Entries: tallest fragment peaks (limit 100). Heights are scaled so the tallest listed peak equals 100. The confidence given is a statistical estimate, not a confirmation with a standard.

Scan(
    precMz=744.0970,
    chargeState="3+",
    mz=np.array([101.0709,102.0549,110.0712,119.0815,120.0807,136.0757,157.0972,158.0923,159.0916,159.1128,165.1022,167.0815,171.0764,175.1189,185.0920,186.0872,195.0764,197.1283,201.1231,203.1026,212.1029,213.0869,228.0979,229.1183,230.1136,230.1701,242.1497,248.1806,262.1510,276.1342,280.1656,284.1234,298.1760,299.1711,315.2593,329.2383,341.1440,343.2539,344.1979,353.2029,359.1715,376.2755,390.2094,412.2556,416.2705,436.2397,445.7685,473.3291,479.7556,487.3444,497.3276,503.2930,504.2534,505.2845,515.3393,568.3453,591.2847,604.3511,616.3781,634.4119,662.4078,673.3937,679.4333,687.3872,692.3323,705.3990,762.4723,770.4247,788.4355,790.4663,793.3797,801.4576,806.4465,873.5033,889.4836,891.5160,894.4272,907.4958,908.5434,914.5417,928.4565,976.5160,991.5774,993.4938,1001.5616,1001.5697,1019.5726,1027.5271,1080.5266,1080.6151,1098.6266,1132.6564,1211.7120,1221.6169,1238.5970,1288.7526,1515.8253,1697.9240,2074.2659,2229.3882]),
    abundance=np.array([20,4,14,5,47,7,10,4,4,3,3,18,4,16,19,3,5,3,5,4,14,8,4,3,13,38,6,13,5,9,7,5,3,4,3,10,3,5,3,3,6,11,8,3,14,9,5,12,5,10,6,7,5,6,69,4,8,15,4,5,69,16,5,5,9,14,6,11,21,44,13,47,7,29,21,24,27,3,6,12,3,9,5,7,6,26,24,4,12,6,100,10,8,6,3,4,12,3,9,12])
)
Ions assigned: 101.0709 (Q immonium), 120.0807 (F immonium), 157.0972 (int. PS-CO), 158.0923 (y1-NH3), 167.0815 (int. PS-H2O), 175.1189 (y1), 185.0920 (int. PS), 186.0872 (int. GAG), 201.1231 (int. SL), 212.1029 (int. QT-H2O), 230.1136 (int. QT), 230.1701 (tag ion), 242.1497 (int. QL), 262.1510 (y2), 276.1342 (int. FQ), 280.1656 (int. LPS-H2O), 298.1760 (int. LPS), 299.1711 (int. LGAG), 329.2383 (b1), 390.2094 (y3), 412.2556 (int. GLLQ), 416.2705 (b2), 487.3444 (a3), 497.3276 (b3-H2O), 503.2930 (y4), 515.3393 (b3), 616.3781 (y5), 634.4119 (a4), 662.4078 (b4), 673.3937 (y6), 762.4723 (a5), 790.4663 (b5), 801.4576 (y8), 873.5033 (b6-H2O), 891.5160 (b6), 914.5417 (y9), 991.5774 (a7), 1001.5616 (b7-H2O), 1001.5697 (y10), 1019.5726 (b7), 1080.6151 (y11-H2O), 1098.6266 (y11), 1132.6564 (b8), 1211.7120 (y12), 1697.9240 (y16-H2O)
Leading candidate: (tmt)-VSVFQTQLPSLGAGLLQSR
Confidence: 0.99
PTMs: a TMT 6/10/11-plex tag on the N-terminus
Molecular formula: C97[13C]4H169N26[15N]O29
Precursor mass error: +0.3 ppm
Backbone bonds with an ion: 17 of 18
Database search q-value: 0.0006
Protein match: Protein transport protein Sec24B (SEC24B, O95487)
Location: 808-826
Species: Homo sapiens
Measured neutral mass: 2229.269 Da

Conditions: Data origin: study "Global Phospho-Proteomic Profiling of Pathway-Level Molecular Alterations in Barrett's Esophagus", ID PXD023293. Organism: Homo sapiens. For digestion, trypsin was used. Tandem mass spectra were obtained on Q Exactive HF-X. Fragment peaks have been charge-reduced to 1+ wherever their charge could be determined.